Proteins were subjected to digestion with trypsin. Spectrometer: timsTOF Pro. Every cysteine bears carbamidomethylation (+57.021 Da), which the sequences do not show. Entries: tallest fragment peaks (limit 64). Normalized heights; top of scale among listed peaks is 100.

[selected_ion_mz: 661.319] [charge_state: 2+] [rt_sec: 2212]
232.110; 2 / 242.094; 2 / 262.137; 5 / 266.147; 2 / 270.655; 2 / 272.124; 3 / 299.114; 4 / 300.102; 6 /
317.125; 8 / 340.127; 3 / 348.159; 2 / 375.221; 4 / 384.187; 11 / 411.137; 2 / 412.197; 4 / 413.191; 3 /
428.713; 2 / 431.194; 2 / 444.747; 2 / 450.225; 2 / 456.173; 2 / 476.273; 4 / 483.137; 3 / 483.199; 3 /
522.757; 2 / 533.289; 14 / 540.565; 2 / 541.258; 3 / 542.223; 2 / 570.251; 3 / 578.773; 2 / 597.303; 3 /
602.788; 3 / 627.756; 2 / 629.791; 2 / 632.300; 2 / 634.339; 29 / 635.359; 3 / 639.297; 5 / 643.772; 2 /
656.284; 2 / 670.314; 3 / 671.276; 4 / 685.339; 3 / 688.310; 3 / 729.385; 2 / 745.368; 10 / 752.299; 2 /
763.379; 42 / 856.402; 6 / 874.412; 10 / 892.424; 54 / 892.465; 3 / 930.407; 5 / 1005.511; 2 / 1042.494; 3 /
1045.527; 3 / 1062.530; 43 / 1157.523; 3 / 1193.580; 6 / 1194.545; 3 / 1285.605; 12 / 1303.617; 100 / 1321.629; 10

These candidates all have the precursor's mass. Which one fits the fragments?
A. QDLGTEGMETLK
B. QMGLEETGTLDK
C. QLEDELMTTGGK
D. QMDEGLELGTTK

Candidate B: QMGLEETGTLDK. Matches (b and y ions) = 1 for A, 12 for B, 1 for C and 2 for D.

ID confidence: 99%
Labelled peaks: 262.14 [y2], 375.22 [y3], 476.27 [y4], 533.29 [y5], 634.34 [y6], 763.38 [y7], 892.42 [y8], 1005.51 [y9], 1062.53 [y10], 1193.58 [y11], 317.13 [b3], 688.31 [b6], 745.37 [y7-H2O], 874.41 [y8-H2O], 522.76 [y10-H2O++], 242.09 [b2-H2O], 299.11 [b3-H2O], 300.10 [b3-NH3], 412.20 [b4-H2O], 413.19 [b4-NH3], 542.22 [b5-NH3], 671.28 [b6-NH3], 1042.49 [b10-H2O], 1157.52 [b11-H2O], 232.11 [a2], 1321.63 [p], 431.19 [internal-MGLE]